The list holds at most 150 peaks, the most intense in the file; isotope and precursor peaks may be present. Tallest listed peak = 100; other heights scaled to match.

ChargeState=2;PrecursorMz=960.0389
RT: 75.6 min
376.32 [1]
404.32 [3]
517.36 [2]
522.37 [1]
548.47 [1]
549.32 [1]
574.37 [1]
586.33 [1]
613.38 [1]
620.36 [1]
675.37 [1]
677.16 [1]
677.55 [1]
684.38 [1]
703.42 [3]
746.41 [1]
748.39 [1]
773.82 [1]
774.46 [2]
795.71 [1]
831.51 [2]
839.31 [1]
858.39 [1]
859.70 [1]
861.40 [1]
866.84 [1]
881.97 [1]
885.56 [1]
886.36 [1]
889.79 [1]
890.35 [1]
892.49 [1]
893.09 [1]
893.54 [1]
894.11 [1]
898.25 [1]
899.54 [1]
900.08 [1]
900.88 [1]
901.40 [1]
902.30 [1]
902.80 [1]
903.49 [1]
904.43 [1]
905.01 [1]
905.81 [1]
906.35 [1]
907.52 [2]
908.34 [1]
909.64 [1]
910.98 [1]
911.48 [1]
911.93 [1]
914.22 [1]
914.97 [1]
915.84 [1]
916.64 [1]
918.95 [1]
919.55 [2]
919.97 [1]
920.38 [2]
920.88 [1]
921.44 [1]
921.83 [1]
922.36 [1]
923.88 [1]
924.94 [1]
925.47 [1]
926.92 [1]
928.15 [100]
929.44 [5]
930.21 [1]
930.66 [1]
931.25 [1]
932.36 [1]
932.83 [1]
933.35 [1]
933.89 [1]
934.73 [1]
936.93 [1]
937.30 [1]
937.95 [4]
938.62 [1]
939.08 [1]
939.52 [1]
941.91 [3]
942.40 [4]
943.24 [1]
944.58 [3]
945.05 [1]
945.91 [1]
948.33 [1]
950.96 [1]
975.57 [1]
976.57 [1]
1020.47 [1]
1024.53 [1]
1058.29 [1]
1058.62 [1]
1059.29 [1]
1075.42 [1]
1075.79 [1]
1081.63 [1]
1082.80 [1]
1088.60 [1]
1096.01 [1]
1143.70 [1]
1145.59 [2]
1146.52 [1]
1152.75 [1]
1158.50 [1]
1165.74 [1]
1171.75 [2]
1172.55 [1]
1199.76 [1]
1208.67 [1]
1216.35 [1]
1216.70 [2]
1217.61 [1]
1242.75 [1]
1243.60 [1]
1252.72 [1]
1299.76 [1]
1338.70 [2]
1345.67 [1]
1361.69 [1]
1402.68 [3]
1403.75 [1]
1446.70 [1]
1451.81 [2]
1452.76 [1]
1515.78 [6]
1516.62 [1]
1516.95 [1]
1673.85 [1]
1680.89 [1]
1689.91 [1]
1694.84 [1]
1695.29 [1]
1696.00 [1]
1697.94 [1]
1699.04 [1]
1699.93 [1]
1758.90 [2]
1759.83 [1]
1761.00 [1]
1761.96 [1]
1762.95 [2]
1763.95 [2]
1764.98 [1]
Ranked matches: {"[TMTpro]-VLGEAGINIAGM[Oxidation]QVAR": "90%"}
Precursor mass error: +0.1 ppm
Explained intensity: 12%
Bonds covered: 5 of 15
From protein: D-3-phosphoglycerate dehydrogenase (KY5_5674, A0A291QGG2)
Residues: 478-493
Observed mass: 1918.063 Da
Residues whose order the peaks leave open: G3-E4, G6-I7, N8-R16
Fragment annotation:
ion	m/z
b1+	404.32
b4+	703.42
b5+	774.46
b7+	944.58
y11+	1145.59
y11+ isotope	1146.52
y12+	1216.70
y12+ isotope	1217.61
y14+	1402.68
y14+ isotope	1403.75
y15+	1515.78
y15+ isotope	1516.62

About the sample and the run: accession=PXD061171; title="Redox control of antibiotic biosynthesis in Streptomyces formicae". Material from Streptomyces formicae was analysed. The sample: material: whole-cell biomass; medium: SFM agar; time: 5 days growth. Peptides were generated by digestion with trypsin. These are CID spectra acquired on Orbitrap Eclipse. Fragment tolerance: 0.5 m/z.